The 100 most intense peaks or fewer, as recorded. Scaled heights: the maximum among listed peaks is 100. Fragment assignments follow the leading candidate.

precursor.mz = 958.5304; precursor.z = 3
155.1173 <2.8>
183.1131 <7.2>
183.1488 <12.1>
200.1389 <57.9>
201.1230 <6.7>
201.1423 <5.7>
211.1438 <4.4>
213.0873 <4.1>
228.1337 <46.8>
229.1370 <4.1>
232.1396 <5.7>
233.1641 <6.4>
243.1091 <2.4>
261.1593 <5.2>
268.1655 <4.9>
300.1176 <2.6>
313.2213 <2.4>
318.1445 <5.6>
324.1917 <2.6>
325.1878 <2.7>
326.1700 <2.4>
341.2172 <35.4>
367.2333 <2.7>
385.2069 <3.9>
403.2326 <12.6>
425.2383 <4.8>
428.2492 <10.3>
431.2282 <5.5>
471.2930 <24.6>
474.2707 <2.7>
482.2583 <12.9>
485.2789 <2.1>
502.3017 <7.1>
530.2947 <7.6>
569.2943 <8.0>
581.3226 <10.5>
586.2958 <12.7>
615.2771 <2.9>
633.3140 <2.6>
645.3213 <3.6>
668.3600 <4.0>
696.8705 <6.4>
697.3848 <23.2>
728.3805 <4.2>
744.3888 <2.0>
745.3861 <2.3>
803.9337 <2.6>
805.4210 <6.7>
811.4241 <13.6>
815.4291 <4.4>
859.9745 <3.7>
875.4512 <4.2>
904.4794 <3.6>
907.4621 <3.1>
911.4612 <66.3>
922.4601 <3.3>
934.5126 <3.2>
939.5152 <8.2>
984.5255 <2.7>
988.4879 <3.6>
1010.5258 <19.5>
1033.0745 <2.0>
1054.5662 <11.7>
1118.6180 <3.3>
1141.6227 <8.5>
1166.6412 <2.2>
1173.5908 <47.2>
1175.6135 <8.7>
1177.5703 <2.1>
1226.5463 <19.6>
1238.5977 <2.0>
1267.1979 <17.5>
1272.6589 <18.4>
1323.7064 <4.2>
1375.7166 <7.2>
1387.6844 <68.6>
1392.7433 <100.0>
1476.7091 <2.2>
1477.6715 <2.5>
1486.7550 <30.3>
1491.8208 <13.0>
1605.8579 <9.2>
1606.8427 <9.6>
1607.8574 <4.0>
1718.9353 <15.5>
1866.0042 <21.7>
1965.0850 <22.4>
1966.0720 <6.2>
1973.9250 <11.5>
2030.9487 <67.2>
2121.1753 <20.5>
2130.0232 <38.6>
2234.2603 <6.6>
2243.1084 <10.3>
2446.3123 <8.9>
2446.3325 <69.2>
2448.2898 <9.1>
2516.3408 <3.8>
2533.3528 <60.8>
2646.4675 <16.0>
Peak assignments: 471.2930: y4 | 697.3848: y6 | 811.4241: y7 | 939.5152: y8 | 1166.6412: y10 | 1392.7433: y12 | 696.8705: y12++ | 1491.8208: y13 | 1605.8579: y14 | 1718.9353: y15 | 859.9745: y15++ | 1866.0042: y16 | 1965.0850: y17 | 2121.1753: y19 | 2234.2603: y20 | 2446.3325: y22 | 2533.3528: y23 | 1267.1979: y23++ | 2646.4675: y24 | 1323.7064: y24++ | 228.1337: b2 | 341.2172: b3 | 428.2492: b4 | 1375.7166: y12-NH3 | 2516.3408: y23-NH3 | 324.1917: b3-NH3 | 200.1389: a2 | 313.2213: a3 | 183.1131: internal IS-H2O | 201.1230: internal IS | 213.0873: internal PD | 233.1641: internal FL-CO | 261.1593: internal FL | 300.1176: internal SPD | 325.1878: internal PNI | 326.1700: internal PDL | 385.2069: internal DLGV | 403.2326: internal GVVF | 474.2707: internal VFLN | 482.2583: internal PDLGV | 201.1423: a2 13C | 229.1370: b2 13C | 1966.0720: y17 13C
Proposed sequence: NLISPDLGVVFLNVPENLKNPEPNIK
Probability correct: 99%
Modifications: none; Elemental formula: C131H213N33O39; Cleavages seen: 16 of 25; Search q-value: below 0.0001

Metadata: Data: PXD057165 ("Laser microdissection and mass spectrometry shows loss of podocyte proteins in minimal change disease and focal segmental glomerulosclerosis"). The biological material was derived from Homo sapiens. Recorded for this sample: material: kidney glomeruli (laser-microdissected, FFPE biopsy); clinical group: membranous nephropathy. Protease for the digest: trypsin. The instrument used was Q Exactive.